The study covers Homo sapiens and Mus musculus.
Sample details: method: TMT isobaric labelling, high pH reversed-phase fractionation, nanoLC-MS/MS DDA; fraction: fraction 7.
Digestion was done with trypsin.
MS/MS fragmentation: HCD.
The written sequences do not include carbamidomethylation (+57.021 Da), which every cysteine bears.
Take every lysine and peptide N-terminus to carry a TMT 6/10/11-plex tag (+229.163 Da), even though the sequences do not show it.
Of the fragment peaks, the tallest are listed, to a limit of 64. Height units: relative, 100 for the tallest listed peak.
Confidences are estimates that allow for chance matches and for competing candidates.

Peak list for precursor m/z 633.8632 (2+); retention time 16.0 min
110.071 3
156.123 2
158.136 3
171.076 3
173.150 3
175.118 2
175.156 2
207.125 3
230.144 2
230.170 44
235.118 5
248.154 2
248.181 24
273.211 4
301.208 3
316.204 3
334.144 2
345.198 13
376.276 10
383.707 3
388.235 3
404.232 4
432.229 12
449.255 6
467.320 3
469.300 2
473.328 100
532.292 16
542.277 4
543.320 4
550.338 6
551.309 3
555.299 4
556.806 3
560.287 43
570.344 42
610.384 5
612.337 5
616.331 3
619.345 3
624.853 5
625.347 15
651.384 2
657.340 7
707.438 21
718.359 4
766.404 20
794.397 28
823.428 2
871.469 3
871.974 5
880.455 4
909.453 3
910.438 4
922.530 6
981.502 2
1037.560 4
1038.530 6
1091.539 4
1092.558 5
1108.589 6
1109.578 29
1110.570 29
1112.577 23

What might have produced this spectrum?
DSQPHPK
Match probability: 98%

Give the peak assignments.
110.071: imm H, 207.125: int. PH-CO, 230.170: tag ion, 235.118: int. PH, 345.198: b1, 376.276: y1, 404.232: a2, 432.229: b2, 473.328: y2, 532.292: a3, 542.277: b3-H2O, 560.287: b3, 610.384: y3, 624.853: precursor-H2O++, 625.347: precursor-NH3++, 657.340: b4, 707.438: y4, 766.404: a5, 794.397: b5, 922.530: y6

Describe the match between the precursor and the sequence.
Computed m/z 633.8640, giving -1.2 ppm error.

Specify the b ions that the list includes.
b1, b2, b3, b4 and b5.

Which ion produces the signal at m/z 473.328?
At m/z 473.328 the ion is y2, which denotes the last 2 residues (PK), charge 1+.